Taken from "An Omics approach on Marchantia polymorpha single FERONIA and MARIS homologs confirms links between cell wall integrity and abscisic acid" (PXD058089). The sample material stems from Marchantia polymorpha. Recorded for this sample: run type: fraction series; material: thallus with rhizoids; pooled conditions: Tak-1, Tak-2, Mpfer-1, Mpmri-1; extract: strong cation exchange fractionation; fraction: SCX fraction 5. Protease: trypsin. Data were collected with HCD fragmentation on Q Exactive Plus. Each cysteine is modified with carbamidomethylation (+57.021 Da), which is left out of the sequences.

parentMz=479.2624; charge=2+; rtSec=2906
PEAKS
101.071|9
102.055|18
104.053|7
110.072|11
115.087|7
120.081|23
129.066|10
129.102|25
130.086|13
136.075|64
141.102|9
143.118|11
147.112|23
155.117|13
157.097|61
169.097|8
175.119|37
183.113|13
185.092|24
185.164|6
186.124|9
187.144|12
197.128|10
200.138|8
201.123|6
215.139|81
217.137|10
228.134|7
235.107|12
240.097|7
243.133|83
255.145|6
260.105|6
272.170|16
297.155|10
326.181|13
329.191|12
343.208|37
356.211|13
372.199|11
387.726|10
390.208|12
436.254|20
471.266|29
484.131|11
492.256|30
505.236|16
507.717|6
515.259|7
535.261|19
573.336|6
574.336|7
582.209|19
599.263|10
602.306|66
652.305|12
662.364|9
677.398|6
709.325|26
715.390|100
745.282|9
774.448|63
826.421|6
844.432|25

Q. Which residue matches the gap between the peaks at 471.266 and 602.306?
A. The separation is 131.040, consistent with methionine (M) at residue mass 131.040.

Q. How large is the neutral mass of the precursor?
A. The m/z less the proton mass (1.00728), all multiplied by 2, is 956.510 Da.

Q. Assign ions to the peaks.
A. 101.071 -> imm. Q, 102.055 -> imm. E, 104.053 -> imm. M, 175.119 -> y1, 215.139 -> a2, 243.133 -> b2, 297.155 -> QPA internal, 326.181 -> y3-NH3, 343.208 -> y3, 471.266 -> y4, 602.306 -> y5, 715.390 -> y6, 826.421 -> y7-H2O, 844.432 -> y7

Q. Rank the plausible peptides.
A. LEIMQPAR
Confidence: 0.98

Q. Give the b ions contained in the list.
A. b2.